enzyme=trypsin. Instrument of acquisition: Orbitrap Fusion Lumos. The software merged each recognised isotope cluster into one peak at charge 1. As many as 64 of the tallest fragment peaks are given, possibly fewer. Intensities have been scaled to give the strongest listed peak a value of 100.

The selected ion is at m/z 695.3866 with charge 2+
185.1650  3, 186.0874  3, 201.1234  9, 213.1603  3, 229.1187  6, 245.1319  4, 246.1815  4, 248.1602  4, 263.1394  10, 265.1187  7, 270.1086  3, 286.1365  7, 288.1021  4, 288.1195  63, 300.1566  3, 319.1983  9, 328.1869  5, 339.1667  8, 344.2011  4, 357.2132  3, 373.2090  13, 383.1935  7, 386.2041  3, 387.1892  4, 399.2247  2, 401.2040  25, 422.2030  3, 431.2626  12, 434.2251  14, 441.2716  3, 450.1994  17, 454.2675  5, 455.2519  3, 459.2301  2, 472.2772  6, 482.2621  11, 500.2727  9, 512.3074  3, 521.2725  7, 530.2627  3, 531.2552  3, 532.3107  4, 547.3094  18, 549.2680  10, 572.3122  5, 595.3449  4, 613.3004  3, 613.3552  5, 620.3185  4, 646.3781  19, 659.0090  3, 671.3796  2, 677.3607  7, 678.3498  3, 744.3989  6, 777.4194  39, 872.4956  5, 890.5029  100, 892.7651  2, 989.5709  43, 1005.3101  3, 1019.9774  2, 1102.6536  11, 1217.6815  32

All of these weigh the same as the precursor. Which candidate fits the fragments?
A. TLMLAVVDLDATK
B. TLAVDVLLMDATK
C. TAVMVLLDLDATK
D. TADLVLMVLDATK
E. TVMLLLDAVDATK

Result: D, TADLVLMVLDATK.

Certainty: high, 99%
Marked peaks:
LV-CO internal	185.1650
DL-CO internal	201.1234
LV internal	213.1603
DL internal	229.1187
LM internal	245.1319
y(2)	248.1602
b(3)-H2O	270.1086
b(3)	288.1195
ADL internal	300.1566
y(3)	319.1983
DLV internal	328.1869
VLM internal	344.2011
a(4)	373.2090
b(4)-H2O	383.1935
ADLV internal	399.2247
b(4)	401.2040
y(4)	434.2251
DLVL internal	441.2716
MVLD internal	459.2301
a(5)	472.2772
b(5)-H2O	482.2621
b(5)	500.2727
y(5)	547.3094
b(6)-H2O	595.3449
b(6)	613.3552
y(6)	646.3781
b(7)	744.3989
y(7)	777.4194
y(8)-H2O	872.4956
y(8)	890.5029
y(9)	989.5709
y(10)	1102.6536
y(11)	1217.6815